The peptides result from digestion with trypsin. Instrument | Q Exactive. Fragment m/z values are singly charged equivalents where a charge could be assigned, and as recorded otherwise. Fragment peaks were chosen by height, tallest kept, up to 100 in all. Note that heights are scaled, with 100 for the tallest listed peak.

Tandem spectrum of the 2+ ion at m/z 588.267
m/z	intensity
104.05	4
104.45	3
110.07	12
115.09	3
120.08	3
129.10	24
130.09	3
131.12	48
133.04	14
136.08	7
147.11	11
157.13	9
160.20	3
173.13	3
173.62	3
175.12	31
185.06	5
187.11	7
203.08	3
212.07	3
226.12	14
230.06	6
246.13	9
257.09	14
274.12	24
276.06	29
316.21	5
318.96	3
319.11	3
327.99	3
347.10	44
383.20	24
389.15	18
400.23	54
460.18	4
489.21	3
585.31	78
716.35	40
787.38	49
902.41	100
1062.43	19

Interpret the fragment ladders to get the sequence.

Precursor at m/z 588.267 and 2+, hence neutral mass 1174.519 Da.

y ions in order from the C-terminus, measured from water plus a proton (19.018):
y1 175.12: +156.10 = R
y3 400.23: +225.11 = a gap, perhaps P + Q
y5 585.31: +185.08 = a gap, perhaps A + N, or G + Q
y6 716.35: +131.04 = M
y7 787.38: +71.03 = A
y8 902.41: +115.03 = D
y9 1062.43: +160.02 = C(+57.02)
From the last y ion to the intact peptide (MH+): 113.10 = L/I

Reading from the N-terminal end, the b series starts at a proton (1.007):
b2 274.12: +273.11 = a gap, perhaps C(+57.02) + L/I, or S + W
b3 389.15: +115.03 = D
b4 460.18: +71.03 = A

From these steps alone: LC[Carbamidomethyl]DAM[185.08 Da][225.11 Da]R. L = Leu or Ile.

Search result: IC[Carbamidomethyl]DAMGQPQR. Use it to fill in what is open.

GQ accounts for the 185.08 gap (calc. 185.080).
PQ accounts for the 225.11 gap (calc. 225.111).
Whole peptide: calculated 1174.522 Da, measured 1174.519.

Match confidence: 0.99
Explained peaks:
y8: 902.41
y5: 585.31
y3: 400.23
y7: 787.38
C[Carbamidomethyl]DA internal: 347.10
y6: 716.35
y1: 175.12
C[Carbamidomethyl]D internal: 276.06
y3-NH3: 383.20
b2: 274.12
y9: 1062.43
b3: 389.15
QP internal: 226.12
imm. C(cam): 133.04
a2: 246.13
imm. M: 104.05
b4: 460.18
AM internal: 203.08